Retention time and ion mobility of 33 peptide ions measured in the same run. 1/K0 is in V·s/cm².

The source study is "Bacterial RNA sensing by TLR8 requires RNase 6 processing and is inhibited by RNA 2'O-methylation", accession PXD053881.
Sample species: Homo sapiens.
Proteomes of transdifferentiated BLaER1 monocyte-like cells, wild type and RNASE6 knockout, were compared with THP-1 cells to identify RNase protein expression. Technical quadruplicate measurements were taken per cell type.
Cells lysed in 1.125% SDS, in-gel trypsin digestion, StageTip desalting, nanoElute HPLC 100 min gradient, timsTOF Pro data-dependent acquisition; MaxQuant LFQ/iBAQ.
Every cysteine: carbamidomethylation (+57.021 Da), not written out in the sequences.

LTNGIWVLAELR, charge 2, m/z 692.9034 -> 1/K0 0.955, RT 85.3 min
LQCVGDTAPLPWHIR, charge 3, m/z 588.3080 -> 1/K0 0.877, RT 63.9 min
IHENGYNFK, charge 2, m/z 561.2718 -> 1/K0 0.883, RT 11.9 min
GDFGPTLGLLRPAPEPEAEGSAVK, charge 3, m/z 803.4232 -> 1/K0 0.955, RT 68.7 min
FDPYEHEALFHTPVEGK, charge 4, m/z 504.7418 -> 1/K0 0.828, RT 52.1 min
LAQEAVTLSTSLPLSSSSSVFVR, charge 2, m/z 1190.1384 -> 1/K0 1.296, RT 81.7 min
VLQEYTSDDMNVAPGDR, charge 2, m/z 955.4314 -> 1/K0 1.110, RT 43.9 min
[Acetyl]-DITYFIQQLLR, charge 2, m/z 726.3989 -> 1/K0 1.023, RT 95.3 min
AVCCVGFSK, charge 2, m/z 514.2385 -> 1/K0 0.837, RT 19.7 min
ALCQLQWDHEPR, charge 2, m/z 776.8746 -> 1/K0 1.067, RT 38.7 min
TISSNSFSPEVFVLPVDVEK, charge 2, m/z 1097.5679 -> 1/K0 1.236, RT 85.9 min
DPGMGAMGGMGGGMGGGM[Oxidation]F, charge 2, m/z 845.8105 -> 1/K0 1.044, RT 75.9 min
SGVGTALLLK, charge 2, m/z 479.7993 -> 1/K0 0.831, RT 46.5 min
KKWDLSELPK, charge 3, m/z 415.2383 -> 1/K0 0.767, RT 34.5 min
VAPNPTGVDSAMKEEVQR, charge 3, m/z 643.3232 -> 1/K0 0.859, RT 36.7 min
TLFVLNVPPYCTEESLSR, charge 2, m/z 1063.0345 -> 1/K0 1.211, RT 82.1 min
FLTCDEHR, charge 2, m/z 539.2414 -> 1/K0 0.880, RT 9.2 min
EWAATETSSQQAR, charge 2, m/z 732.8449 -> 1/K0 0.966, RT 15.0 min
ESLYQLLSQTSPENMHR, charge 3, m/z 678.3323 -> 1/K0 0.926, RT 74.6 min
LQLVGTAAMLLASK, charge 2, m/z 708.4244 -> 1/K0 1.009, RT 81.1 min
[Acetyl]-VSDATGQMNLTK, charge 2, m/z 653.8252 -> 1/K0 0.942, RT 35.2 min
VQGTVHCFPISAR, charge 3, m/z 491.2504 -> 1/K0 0.803, RT 29.3 min
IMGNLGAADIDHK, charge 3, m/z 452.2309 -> 1/K0 0.788, RT 31.6 min
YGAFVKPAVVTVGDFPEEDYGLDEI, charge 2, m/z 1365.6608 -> 1/K0 1.375, RT 86.7 min
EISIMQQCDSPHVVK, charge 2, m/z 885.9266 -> 1/K0 1.113, RT 38.3 min
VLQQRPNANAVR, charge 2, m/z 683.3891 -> 1/K0 0.969, RT 8.7 min
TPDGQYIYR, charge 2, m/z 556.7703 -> 1/K0 0.877, RT 22.8 min
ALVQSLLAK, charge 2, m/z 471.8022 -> 1/K0 0.837, RT 50.1 min
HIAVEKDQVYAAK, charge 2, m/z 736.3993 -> 1/K0 1.049, RT 11.6 min
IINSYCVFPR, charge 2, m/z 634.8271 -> 1/K0 0.940, RT 53.4 min
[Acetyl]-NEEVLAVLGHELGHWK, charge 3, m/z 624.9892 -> 1/K0 0.890, RT 84.9 min
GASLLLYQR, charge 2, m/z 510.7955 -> 1/K0 0.854, RT 43.3 min
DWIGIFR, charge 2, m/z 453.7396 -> 1/K0 0.798, RT 77.9 min